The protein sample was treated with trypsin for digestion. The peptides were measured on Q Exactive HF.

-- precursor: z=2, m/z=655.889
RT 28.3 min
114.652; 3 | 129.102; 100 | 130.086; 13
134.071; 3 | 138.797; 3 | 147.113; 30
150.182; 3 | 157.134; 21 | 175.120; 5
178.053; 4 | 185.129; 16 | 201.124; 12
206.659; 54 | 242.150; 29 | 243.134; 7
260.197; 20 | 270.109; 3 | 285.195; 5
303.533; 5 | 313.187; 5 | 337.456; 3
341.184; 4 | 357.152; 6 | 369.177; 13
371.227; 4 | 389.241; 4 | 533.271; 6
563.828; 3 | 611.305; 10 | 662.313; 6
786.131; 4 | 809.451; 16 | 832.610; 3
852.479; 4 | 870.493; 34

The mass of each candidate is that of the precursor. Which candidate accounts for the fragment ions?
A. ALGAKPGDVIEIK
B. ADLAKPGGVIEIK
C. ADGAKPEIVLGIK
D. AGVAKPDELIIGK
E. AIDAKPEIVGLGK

A, namely ALGAKPGDVIEIK. The counts of b and y ions that match are 9 for A, 4 for B, 2 for C, 1 for D and 3 for E.

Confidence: firm
Annotation: 147.113 = y1 | 260.197 = y2 | 389.241 = y3 | 870.493 = y8 | 563.828 = y11^2 | 185.129 = b2 | 242.150 = b3 | 313.187 = b4 | 809.451 = b9 | 129.102 = y1-H2O | 130.086 = y1-NH3 | 371.227 = y3-H2O | 852.479 = y8-H2O | 157.134 = a2 | 243.134 = int IE | 270.109 = int PGD | 369.177 = int PGDV | 611.305 = int PGDVIE